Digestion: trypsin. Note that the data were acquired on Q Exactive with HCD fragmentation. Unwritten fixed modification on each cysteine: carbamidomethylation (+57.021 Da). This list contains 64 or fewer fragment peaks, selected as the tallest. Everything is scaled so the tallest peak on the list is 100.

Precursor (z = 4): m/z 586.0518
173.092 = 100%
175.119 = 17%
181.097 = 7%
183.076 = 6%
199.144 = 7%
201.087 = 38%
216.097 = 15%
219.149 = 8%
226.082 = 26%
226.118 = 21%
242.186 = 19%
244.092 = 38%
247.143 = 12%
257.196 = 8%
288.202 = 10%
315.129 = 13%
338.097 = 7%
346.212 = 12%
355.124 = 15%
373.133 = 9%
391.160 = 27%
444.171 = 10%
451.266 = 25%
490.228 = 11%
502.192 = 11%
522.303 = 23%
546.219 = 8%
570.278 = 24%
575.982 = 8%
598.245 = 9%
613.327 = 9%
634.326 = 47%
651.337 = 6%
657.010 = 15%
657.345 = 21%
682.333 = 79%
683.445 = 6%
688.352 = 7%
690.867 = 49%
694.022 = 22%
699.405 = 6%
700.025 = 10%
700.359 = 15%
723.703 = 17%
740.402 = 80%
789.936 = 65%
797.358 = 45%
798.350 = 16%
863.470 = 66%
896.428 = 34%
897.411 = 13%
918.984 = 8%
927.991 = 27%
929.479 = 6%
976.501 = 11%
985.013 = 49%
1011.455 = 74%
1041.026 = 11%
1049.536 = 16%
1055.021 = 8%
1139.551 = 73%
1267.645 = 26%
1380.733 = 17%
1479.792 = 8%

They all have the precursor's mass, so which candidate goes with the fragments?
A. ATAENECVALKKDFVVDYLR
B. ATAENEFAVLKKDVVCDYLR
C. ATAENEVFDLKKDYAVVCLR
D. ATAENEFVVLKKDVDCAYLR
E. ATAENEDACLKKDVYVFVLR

Answer: D

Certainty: confident
Labelled peaks:
175.119 y1
288.202 y2
451.266 y3
522.303 y4
682.333 y5
797.358 y6
896.428 y7
1011.455 y8
1139.551 y9
570.278 y9^2
1267.645 y10
634.326 y10^2
1380.733 y11
690.867 y11^2
1479.792 y12
740.402 y12^2
789.936 y13^2
863.470 y14^2
575.982 y14^3
927.991 y15^2
985.013 y16^2
657.010 y16^3
1049.536 y17^2
700.025 y17^3
723.703 y18^3
173.092 b2
918.984 y15-H2O^2
976.501 y16-NH3^2
1041.026 y17-NH3^2
226.118 b3-H2O
598.245 b6-H2O
183.076 int. AE-H2O
199.144 int. VV
201.087 int. AE
216.097 int. EN-CO
219.149 int. FV-CO
226.082 int. EN-H2O
242.186 int. LK
244.092 int. EN
247.143 int. FV
257.196 int. KK
315.129 int. AEN
346.212 int. FVV
355.124 int. ENE-H2O
373.133 int. ENE
391.160 int. NEF
444.171 int. AENE
490.228 int. NEFV
657.345 y16^3 M+1
700.359 y17^3 M+1